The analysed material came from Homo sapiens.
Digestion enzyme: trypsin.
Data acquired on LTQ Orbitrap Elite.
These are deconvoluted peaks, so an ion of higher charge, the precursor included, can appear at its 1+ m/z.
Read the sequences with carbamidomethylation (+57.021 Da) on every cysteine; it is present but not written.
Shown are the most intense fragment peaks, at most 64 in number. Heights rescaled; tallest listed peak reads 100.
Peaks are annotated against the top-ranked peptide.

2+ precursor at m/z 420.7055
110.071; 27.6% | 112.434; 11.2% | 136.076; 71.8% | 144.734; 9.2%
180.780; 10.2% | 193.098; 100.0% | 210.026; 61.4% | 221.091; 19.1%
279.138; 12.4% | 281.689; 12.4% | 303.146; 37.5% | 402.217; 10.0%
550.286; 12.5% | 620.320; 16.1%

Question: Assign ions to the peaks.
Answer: 110.071 Imm-H, 136.076 Imm-Y, 193.098 a2, 221.091 b2, 303.146 y2, 402.217 y3, 620.320 y5

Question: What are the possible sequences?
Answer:
  GYAFVHF - 0.90